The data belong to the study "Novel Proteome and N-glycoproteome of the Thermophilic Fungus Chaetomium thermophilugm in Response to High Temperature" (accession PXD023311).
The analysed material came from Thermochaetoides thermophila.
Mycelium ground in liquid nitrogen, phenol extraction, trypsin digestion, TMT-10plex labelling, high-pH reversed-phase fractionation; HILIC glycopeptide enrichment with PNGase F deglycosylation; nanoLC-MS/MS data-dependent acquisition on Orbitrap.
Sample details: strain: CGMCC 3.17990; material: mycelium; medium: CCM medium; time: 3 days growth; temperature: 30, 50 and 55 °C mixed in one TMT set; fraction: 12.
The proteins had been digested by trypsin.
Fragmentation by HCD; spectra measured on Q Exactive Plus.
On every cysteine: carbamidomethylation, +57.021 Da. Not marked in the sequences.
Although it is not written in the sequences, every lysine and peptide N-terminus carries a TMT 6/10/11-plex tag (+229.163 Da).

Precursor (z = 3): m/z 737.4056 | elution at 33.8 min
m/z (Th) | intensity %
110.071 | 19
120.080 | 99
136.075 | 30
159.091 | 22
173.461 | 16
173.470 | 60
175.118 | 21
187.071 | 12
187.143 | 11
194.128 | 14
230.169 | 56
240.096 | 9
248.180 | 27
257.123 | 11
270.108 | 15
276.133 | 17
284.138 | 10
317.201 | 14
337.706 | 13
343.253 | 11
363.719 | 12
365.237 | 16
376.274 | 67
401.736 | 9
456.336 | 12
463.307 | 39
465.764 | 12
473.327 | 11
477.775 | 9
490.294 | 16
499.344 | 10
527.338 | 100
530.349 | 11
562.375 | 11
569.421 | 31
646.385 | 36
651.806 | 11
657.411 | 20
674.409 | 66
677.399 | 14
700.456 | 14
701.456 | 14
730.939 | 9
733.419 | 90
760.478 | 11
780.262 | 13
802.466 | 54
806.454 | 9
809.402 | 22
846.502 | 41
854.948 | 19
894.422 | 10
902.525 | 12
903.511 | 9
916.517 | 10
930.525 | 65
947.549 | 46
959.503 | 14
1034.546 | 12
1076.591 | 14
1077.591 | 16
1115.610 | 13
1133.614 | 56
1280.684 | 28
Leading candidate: SPLFQQFGETLSGVTTIR
Probability: 99%
Modifications: only the fixed ones; Molecular formula: C97[13C]4H161N24[15N]O30; Error: +0.2 ppm; Cleavages seen: 13 of 17; Source protein: Putative ATP-binding cassette (ABC) transporter protein (CTHT_0069560, G0SHC7); Residues the ladder does not order: P2-L3, G13-V14, T15-I17
Annotation: 120.080 imm. F, 175.118 y1, 187.071 int(GE), 230.169 tag ion, 257.123 int(QQ), 276.133 int(FQ), 317.201 b1, 465.764 y9-17^2, 490.294 y4, 499.344 a3, 527.338 b3, 646.385 y6, 674.409 b4, 733.419 y7, 802.466 b5, 846.502 y8, 902.525 a6, 930.525 b6, 947.549 y9, 1076.591 y10, 1077.591 b7, 1115.610 y11-18, 1133.614 y11, 1280.684 y12